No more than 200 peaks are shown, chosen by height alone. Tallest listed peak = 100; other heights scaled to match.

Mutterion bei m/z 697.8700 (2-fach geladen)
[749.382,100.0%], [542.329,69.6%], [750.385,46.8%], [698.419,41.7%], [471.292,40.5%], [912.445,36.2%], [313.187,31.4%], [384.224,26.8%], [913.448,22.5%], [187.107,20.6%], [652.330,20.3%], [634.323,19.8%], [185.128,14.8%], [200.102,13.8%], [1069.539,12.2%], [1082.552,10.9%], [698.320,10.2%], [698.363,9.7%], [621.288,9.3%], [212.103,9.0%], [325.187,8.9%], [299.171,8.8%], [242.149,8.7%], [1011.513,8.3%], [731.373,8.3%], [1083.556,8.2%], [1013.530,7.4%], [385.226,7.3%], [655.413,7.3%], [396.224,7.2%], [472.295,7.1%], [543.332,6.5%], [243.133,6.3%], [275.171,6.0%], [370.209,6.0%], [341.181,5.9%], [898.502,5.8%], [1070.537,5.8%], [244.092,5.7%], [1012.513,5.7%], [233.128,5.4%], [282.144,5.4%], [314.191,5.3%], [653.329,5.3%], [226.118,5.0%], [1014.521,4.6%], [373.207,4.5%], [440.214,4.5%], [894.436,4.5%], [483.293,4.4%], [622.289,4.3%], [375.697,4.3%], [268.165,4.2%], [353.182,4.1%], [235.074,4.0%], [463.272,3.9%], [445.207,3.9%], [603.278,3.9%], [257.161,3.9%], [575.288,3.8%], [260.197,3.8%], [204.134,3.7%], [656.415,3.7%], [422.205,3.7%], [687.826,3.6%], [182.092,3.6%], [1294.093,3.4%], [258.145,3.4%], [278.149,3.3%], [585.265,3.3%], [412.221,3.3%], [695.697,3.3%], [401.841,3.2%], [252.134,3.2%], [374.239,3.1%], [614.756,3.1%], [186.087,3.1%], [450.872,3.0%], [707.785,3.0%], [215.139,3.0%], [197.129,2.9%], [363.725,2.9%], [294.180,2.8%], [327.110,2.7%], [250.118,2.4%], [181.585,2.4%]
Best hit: AIQAVYPPGSTYK
Estimated confidence: almost certain, 99%
Modified residues: none
Mass error: +0.9 ppm
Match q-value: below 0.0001
Protein match: Penicillin-binding protein 2 (mrdA, Q8KEW6)
Order not shown by the fragments: A1-I2, P8-K13
What each peak is:
y(6): 652.330
y(7): 749.382
y(8): 912.445
y(9): 1011.513
y(10): 1082.552
b(2): 185.128
b(3): 313.187
b(4): 384.224
b(5): 483.293
y(6)-H2O: 634.323
y(7)-H2O: 731.373
y(8)-H2O: 894.436
internal QA: 200.102
internal IQ: 242.149
internal PPG: 252.134
internal QAV: 299.171
internal PPGST: 440.214
internal PPGSTY: 603.278
b(3) isotope: 314.191
b(4) isotope: 385.226
y(6) isotope: 653.329
y(7) isotope: 750.385
y(8) isotope: 913.448
y(9) isotope: 1012.513
y(10) isotope: 1083.556

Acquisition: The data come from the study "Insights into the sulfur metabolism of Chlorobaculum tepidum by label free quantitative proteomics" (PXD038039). Material from Chlorobaculum tepidum TLS was analysed. Sample details: material: whole cell lysate; time: 40 hours post incubation. The digestion used trypsin. Note that fragmentation was by HCD.